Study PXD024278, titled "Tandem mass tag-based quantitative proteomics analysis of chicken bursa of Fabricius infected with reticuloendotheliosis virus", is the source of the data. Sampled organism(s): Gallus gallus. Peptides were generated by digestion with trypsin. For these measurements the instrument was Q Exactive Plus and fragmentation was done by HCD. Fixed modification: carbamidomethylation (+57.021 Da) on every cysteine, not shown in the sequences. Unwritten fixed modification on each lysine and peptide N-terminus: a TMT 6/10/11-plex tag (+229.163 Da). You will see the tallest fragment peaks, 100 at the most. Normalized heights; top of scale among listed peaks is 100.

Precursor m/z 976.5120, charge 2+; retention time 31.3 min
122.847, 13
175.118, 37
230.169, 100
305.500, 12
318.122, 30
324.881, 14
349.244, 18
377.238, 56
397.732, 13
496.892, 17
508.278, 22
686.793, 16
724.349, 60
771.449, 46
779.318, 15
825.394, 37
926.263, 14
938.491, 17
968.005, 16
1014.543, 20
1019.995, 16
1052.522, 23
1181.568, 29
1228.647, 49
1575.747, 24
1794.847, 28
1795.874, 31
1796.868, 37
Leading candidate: FMTDTINEPILLCR
Est. probability: 0.99
Not ruled out: none
Modified residues: only the fixed ones; Chemical formula: C83[13C]4H143N20[15N]O25S2; Calculated monoisotopic mass: 1951.0110 Da; Explained intensity: 63%; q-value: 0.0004; Observed mass: 1951.009 Da
Annotated peaks:
230.169,intact tag
724.349,b4
377.238,b1
771.449,y6
175.118,y1
825.394,b5
318.122,y2-NH3
1181.568,b8
1052.522,b7
508.278,b2
1014.543,y8
349.244,a1
938.491,b6
968.005,parent-NH3++